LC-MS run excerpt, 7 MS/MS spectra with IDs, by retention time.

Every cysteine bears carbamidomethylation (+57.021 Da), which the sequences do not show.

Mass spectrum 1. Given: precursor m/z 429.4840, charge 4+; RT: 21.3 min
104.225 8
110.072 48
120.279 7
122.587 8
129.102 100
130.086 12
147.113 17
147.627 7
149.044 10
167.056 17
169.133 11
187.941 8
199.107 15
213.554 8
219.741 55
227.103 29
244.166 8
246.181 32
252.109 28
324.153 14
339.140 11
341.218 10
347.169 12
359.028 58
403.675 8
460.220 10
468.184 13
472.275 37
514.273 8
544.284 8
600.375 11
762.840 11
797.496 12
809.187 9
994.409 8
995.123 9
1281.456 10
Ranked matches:
1. HNSEKPPEPVKPEVK 99%
Precursor mass error: +1.1 ppm
Cleavages seen: 9 of 14
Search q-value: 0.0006
Source protein: Cysteine and histidine-rich domain-containing protein 1 (Chordc1, Q9D1P4)
Assignments:
110.07	Imm-H
129.10	y1-H2O
130.09	y1-NH3
147.11	y1
246.18	y2
252.11	b2
324.15	internal PPE
339.14	b3
341.22	y6-H2O^2
347.17	b6^2
460.22	b8^2
468.18	b4
472.28	y4
600.38	y5

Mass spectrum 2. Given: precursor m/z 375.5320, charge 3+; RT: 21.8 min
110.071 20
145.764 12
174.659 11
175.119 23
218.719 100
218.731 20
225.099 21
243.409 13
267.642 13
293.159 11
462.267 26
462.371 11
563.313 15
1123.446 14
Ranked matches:
1. SHHSLTSSLR 90%
Precursor mass error: +0.7 ppm
Cleavages seen: 4 of 9
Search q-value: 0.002
Source protein: Segment polarity protein dishevelled homolog DVL-3 (Dvl3, Q61062)
Assignments:
110.07	Imm-H
175.12	y1
225.10	b2
462.27	y4
563.31	y5

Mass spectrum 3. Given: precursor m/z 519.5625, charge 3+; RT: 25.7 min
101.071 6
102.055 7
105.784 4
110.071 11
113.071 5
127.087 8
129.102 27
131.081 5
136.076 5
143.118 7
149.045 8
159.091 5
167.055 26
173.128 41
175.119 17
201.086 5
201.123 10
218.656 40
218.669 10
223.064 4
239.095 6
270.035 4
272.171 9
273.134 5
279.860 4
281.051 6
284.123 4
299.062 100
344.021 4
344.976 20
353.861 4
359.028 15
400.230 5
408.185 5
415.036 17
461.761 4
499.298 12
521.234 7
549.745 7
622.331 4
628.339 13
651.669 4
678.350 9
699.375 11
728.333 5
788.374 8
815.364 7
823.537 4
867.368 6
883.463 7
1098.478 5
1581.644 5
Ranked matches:
1. GTNWGPESGEHTER 90%
Precursor mass error: +0.3 ppm
Cleavages seen: 5 of 13
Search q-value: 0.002
Source protein: Predicted gene 4779 (Gm4779, A0A1B0GR91)
Assignments:
102.06	Imm-E
110.07	Imm-H
131.08	a2
159.09	Imm-W
175.12	y1
408.19	y7^2
521.23	y9^2
549.75	y10^2
728.33	y6
815.36	y7
1098.48	y10
Another precursor seems to contribute: GTDSKVEAAAEVQPR, 3+, precursor 519.93. Ions: y2 272.17, y3 400.23, y4 499.30, y5 628.34, y6 699.38, b8 788.37

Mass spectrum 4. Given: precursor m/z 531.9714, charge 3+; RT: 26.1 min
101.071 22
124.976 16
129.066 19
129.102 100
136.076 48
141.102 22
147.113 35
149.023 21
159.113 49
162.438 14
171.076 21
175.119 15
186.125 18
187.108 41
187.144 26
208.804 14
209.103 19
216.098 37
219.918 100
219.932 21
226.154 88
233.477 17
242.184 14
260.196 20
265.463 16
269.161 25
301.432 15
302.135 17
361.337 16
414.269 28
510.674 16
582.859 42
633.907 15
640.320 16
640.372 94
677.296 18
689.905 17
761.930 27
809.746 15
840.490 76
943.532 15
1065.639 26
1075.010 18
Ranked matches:
1. AGSVDVPKPNKSPGIK 99%
Precursor mass error: +2.4 ppm
Cleavages seen: 11 of 15
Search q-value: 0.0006
Source protein: 28S rRNA (cytosine-C(5))-methyltransferase (Nop2, Q922K7)
Assignments:
101.07	a2
129.07	b2
129.10	y1-H2O
147.11	y1
159.11	y3^2
216.10	b3
242.18	y2-H2O
260.20	y2
302.14	internal SVD
414.27	y4
582.86	y11^2
640.37	y12^2
689.91	y13^2
761.93	y15^2
840.49	y8
1065.64	y10

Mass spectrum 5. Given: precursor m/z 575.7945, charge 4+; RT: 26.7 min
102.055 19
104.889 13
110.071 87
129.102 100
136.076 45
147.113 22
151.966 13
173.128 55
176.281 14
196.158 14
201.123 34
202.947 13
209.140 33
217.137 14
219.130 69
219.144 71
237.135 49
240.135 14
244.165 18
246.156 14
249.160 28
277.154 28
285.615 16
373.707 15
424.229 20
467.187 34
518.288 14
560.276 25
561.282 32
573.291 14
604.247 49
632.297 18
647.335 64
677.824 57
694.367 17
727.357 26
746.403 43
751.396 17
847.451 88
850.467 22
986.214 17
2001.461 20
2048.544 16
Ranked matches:
1. HVDDHPPKAVEEVTVEKNEK 90%
Precursor mass error: +1.9 ppm
Cleavages seen: 9 of 19
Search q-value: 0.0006
Source protein: Tight junction protein 1 (Tjp1, P39447)
Assignments:
102.06	Imm-E
110.07	Imm-H
129.10	y1-H2O
147.11	y1
173.13	internal VT-CO
201.12	internal VT
209.14	a2
237.14	b2
373.71	y6^2
424.23	y7^2
467.19	b4
518.29	y4
604.25	b5
647.34	y5
677.82	b12^2
727.36	b13^2
746.40	y6
847.45	y7

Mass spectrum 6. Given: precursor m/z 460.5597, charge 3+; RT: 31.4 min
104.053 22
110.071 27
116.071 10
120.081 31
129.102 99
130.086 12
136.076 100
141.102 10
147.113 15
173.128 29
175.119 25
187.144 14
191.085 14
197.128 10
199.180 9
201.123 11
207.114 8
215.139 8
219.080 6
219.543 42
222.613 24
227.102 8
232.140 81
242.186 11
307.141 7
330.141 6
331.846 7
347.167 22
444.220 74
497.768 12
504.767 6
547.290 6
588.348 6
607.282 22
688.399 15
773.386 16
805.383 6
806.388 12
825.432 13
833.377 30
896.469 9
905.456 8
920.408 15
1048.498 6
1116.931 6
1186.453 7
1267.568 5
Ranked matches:
1. MSLKSPEYPDGR 99%
Precursor mass error: +1.6 ppm
Cleavages seen: 9 of 11
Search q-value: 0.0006
Source protein: Acetyl-CoA carboxylase 1 (Acaca, Q5SWU9)
Assignments:
104.05	Imm-M
136.08	Imm-Y
173.13	internal SL-CO
175.12	y1
191.09	a2
201.12	internal SL
219.08	b2
222.61	y4^2
227.10	internal PE
232.14	y2
242.19	internal LK
330.14	y3-NH3
347.17	y3
444.22	y4
547.29	b5
607.28	y5
773.39	b7
833.38	y7
920.41	y8
1048.50	y9

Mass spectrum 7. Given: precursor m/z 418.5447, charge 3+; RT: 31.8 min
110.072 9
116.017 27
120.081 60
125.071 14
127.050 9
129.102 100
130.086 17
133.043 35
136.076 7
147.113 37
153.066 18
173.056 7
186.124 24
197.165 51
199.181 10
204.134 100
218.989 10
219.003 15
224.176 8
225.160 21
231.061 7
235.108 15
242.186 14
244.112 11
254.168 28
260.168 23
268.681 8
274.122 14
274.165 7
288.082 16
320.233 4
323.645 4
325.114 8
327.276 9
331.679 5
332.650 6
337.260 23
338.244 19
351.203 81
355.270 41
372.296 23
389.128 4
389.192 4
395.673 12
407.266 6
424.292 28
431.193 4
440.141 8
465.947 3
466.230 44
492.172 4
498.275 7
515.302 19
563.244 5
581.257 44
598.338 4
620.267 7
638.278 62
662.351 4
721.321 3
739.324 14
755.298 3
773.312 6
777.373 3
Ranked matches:
1. KLLCTGDDFGK 99%
Precursor mass error: +0.1 ppm
Cleavages seen: 9 of 10
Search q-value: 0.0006
Source protein: Echinoderm microtubule-associated protein-like 1 (Eml1, Q05BC3)
Assignments:
120.08	Imm-F
129.10	y1-H2O
130.09	y1-NH3
133.04	Imm-C(cam)
147.11	y1
173.06	internal GD
186.12	y2-H2O
204.13	y2
224.18	b2-H2O
225.16	b2-NH3
231.06	internal DD
242.19	b2
274.12	internal LC
288.08	internal GDD
327.28	a3
337.26	b3-H2O
338.24	b3-NH3
351.20	y3
355.27	b3
389.13	internal TGDD
466.23	y4
498.28	b4-NH3
515.30	b4
563.24	y5-H2O
581.26	y5
598.34	b5-H2O
620.27	y6-H2O
638.28	y6
721.32	y7-H2O
739.32	y7

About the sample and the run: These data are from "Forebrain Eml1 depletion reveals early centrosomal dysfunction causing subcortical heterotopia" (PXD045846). Species of origin: Mus musculus. Conditions of this sample: strain: Neuro2A; material: cells; genotype: BioID-EML1 wild type; treatment: biotin; dose: 0.05 mM; extract: streptavidin pull-down of biotinylated proteins. Protein cleavage by trypsin. Setup: Q Exactive, HCD.